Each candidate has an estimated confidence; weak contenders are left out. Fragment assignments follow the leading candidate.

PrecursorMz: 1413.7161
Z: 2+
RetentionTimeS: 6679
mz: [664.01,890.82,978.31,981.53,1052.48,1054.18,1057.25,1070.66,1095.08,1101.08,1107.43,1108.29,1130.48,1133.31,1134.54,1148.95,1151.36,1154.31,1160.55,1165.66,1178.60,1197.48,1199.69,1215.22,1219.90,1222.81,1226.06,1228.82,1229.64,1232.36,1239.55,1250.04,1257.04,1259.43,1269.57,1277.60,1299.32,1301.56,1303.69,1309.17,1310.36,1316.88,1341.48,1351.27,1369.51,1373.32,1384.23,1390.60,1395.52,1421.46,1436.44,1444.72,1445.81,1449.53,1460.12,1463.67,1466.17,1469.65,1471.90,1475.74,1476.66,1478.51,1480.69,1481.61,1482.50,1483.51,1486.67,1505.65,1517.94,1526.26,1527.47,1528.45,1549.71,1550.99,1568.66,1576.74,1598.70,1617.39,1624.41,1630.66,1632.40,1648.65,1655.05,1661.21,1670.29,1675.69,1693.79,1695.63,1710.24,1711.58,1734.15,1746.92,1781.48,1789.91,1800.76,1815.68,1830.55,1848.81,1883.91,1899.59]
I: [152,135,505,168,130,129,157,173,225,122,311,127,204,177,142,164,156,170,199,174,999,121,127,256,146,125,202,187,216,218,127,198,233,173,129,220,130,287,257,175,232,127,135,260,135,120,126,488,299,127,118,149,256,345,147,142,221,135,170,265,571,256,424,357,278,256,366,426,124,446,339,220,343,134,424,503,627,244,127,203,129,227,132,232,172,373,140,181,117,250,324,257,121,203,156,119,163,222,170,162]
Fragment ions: 978.31 -> y10 | 1107.43 -> y11 | 1178.60 -> y12 | 1277.60 -> y13 | 1390.60 -> y14 | 1505.65 -> y15 | 1576.74 -> y16 | 1675.69 -> y17 | 1746.92 -> y18 | 1151.36 -> b11 | 1436.44 -> b14 | 1549.71 -> b15 | 1648.65 -> b16 | 1848.81 -> b18 | 1133.31 -> b11-H2O | 1232.36 -> b12-H2O | 1630.66 -> b16-H2O | 1108.29 -> y11 isotope
Potential peptides: {"SVGMVDEAYQAVADIVAEGGTVLFVGTK": "probable"}
PTMs: none; Bonds covered: 9 of 27; Precursor neutral mass: 2825.418 Da

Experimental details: For digestion, trypsin was used. Instrument and fragmentation method: Orbitrap Fusion Lumos, CID. The fragment scans are low resolution (about ±0.5 m/z).